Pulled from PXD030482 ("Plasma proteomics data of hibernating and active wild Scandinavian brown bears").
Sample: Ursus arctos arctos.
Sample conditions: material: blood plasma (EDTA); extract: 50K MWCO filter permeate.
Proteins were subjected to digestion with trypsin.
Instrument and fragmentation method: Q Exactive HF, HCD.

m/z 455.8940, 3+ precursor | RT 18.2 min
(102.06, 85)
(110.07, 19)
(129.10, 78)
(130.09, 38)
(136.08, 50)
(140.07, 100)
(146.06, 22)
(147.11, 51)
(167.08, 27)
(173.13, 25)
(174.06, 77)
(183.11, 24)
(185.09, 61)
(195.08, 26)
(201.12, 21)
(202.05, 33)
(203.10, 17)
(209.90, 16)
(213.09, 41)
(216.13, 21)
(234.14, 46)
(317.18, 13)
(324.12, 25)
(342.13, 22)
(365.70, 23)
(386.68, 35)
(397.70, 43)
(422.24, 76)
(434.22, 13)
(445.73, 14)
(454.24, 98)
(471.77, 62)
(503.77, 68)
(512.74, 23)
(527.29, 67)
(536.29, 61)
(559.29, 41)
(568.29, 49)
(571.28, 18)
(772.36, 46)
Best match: ETEVLRQEM[+15.9949]SK
Assignment confidence: 0.99
Other candidates: none found
Calculated monoisotopic mass: 1364.6606 Da | Precursor error: -0.3 ppm | Cleavages seen: 6 of 10 | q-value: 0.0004 | Order taken from the database: E1-T2, R6-M9
Labelled peaks:
y7++ 454.24
a1 102.06
y1-H2O 129.10
y7-CH4SO++ 422.24
y8++ 503.77
internal LRQE 527.29
y8-CH4SO++ 471.77
y9-CH4SO++ 536.29
y1 147.11
y9++ 568.29
y2 234.14
y6++ 397.70
y9-H2O++ 559.29
b2-H2O 213.09
y1-NH3 130.09
y6-CH4SO++ 365.70
b3-H2O 342.13
y2-H2O 216.13
a2 203.10
y7-NH3++ 445.73
y3-CH4SO 317.18